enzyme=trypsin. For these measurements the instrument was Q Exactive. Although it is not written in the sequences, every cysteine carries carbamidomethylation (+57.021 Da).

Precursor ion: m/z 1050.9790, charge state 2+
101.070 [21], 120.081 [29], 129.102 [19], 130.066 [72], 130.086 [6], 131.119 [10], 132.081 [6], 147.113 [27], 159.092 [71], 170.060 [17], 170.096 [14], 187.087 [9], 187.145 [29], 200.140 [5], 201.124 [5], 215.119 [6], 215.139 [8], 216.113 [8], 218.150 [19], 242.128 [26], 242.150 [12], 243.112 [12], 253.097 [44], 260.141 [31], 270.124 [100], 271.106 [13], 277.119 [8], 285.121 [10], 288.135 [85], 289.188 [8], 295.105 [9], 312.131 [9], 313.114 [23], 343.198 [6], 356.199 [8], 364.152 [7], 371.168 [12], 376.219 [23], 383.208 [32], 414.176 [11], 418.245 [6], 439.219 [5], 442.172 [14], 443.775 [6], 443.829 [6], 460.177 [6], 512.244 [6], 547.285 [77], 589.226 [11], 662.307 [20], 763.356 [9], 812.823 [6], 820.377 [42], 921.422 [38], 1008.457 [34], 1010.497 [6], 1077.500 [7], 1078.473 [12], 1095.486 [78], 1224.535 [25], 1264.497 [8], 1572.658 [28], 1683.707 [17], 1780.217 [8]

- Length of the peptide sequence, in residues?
  Peptide length = 21 residues.

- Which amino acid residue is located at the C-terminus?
  K, that is, lysine.

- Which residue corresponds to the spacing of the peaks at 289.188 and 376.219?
  A difference of 87.031 is observed; it matches serine (S), residue mass 87.032.

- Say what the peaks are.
  270.124  b2-H2O
288.135  b2
1095.486  y12
547.285  y6
159.092  W immonium
820.377  y9
921.422  y10
1008.457  y11
383.208  b3-H2O
260.141  a2
187.145  internal-TI-CO
120.081  F immonium
1572.658  y17
147.113  y1
1224.535  y13
376.219  y4
101.070  Q immonium
662.307  y7
129.102  y1-H2O
218.150  y2
1683.707  y18-NH3
1078.473  y12-NH3
242.150  internal-IQ
763.356  y8
277.119  internal-FE
289.188  y3
215.139  internal-TI
364.152  internal-SFE
343.198  internal-TIQ
512.244  b4-NH3
130.086  y1-NH3
200.140  y2-H2O
201.124  y2-NH3

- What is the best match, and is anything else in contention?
  WTIQGGSFESSTGTDGNSAAK [99%]

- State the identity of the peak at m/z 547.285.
  Ion y6 is the peak at m/z 547.285: the last 6 residues (GNSAAK), charge 1+.

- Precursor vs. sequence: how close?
  The calculated m/z is 1050.9771, so the error is +1.8 ppm.

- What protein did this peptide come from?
  BIG2 domain-containing protein (HMPREF9195_01118, A0AA87TEW6, Treponema medium), residues 179 to 199.